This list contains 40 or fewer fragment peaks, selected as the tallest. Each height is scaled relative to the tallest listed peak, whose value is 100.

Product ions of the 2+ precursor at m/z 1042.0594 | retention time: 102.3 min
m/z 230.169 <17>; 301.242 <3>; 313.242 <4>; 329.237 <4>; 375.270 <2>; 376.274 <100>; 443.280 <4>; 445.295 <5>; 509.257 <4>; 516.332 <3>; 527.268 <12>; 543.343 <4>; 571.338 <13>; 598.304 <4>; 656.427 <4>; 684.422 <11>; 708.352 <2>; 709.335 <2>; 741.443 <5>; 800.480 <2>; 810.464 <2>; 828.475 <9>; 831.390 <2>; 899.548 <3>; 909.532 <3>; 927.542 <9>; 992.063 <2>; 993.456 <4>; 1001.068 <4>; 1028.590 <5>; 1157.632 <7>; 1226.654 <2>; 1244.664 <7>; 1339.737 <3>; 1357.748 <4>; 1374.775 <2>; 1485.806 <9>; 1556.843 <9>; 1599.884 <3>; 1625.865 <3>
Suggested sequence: [TMT6plex]-VNQIGSVTESLQAC[Trioxidation]K[TMT6plex] (0.45); or [TMT6plex]-VNQIGSVTESIQAC[Trioxidation]K[TMT6plex] (0.45)
I/L variants: identical fragment masses.
Precursor neutral mass: 2082.104 Da
Peak annotations for the leading candidate:
m/z 230.169 <17> [intact tag]; 301.242 <3> [a1]; 313.242 <4> [none]; 329.237 <4> [b1]; 375.270 <2> [none]; 376.274 <100> [y1]; 443.280 <4> [b2]; 445.295 <5> [none]; 509.257 <4> [y2-H2O]; 516.332 <3> [none]; 527.268 <12> [y2]; 543.343 <4> [a3]; 571.338 <13> [b3]; 598.304 <4> [y3]; 656.427 <4> [a4]; 684.422 <11> [b4]; 708.352 <2> [y4-H2O]; 709.335 <2> [y4-NH3]; 741.443 <5> [b5]; 800.480 <2> [a6]; 810.464 <2> [b6-H2O]; 828.475 <9> [b6]; 831.390 <2> [none]; 899.548 <3> [a7]; 909.532 <3> [b7-H2O]; 927.542 <9> [b7]; 992.063 <2> [none]; 993.456 <4> [none]; 1001.068 <4> [none]; 1028.590 <5> [b8]; 1157.632 <7> [b9]; 1226.654 <2> [b10-H2O]; 1244.664 <7> [b10]; 1339.737 <3> [b11-H2O]; 1357.748 <4> [b11]; 1374.775 <2> [none]; 1485.806 <9> [b12]; 1556.843 <9> [b13]; 1599.884 <3> [none]; 1625.865 <3> [none]

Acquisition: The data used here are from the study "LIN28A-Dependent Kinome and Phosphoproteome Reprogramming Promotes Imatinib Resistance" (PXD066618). Organism of origin: Homo sapiens. Sample conditions: material: cells; medium: IMDM with GlutaMAX and 10% fetal bovine serum; extract: pSer/pThr phosphopeptides (Ti4+-IMAC). Protein digestion was performed with trypsin. Measured on Q Exactive Plus (HCD).